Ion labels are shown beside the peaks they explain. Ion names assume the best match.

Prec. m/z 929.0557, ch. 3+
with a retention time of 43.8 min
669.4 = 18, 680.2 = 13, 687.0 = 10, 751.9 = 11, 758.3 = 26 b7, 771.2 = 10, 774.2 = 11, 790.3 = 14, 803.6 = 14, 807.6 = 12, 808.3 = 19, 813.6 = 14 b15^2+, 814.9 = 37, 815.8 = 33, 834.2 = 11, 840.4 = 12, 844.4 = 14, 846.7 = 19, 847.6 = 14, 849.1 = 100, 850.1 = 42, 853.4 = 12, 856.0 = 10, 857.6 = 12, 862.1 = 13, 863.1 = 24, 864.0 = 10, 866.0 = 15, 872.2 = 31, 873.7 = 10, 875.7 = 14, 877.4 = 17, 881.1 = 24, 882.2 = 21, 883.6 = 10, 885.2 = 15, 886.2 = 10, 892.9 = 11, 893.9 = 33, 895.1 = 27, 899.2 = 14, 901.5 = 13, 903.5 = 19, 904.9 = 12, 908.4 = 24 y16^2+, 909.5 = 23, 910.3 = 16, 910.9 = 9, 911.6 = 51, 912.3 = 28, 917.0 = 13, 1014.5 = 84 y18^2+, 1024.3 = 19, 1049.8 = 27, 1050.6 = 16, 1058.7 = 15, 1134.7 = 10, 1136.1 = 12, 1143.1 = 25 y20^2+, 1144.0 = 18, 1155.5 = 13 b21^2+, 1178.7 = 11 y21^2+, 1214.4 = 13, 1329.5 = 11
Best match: KDDAAWAPDSNPQDNHSEESDDVSR (0.90)
Modified residues: none | Calculated monoisotopic mass: 2784.1495 Da | Error: -1.5 ppm | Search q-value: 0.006

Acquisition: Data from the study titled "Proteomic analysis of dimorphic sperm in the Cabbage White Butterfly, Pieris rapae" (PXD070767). Species: Pieris rapae rapae. Sperm from ejaculatory duct separated by panning in PBS with protease inhibitor, pelleted; tryptic peptides on 50 cm PepMap C18, 240 min gradient, Orbitrap Fusion Lumos DDA positive mode, CID MS2; label-free quantification in Proteome Discoverer 2.4. Sample details: health: wild-caught adult male. The protease used was trypsin. Fragmentation was carried out by CID, with Orbitrap Fusion Lumos as the instrument. Fragment masses are of low resolution, good to about 0.5 m/z.